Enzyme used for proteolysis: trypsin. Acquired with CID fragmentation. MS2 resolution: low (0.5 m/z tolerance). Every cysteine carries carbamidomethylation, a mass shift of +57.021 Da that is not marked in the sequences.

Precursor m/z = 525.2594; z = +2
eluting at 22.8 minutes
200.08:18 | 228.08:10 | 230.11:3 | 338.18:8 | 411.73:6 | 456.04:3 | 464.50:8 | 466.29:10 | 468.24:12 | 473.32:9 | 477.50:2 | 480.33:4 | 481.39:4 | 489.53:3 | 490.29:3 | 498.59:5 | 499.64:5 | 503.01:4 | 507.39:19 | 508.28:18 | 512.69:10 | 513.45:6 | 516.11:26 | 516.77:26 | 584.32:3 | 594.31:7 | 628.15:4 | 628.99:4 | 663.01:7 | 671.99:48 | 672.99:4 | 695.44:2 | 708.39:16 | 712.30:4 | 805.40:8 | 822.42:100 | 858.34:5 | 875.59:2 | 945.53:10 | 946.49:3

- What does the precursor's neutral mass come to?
  1048.504 Da = 2 × (m/z − 1.00728).

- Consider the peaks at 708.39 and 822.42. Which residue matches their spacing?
  Observed difference: 114.03. Matching residue: asparagine (N). Residue mass: 114.04.

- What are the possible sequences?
  - NINNQQYR: 0.99

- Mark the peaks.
  200.08 (a2), 228.08 (b2), 338.18 (y2), 411.73 (y6 2+), 466.29 (y3), 468.24 (y7 2+), 516.11 (p-H2O 2+), 584.32 (b5), 594.31 (y4), 695.44 (b6-NH3), 708.39 (y5), 712.30 (b6), 805.40 (y6-NH3), 822.42 (y6), 858.34 (b7-NH3)

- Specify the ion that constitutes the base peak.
  Peak m/z 822.42 -> y6: the last 6 residues (NNQQYR), charge 1+.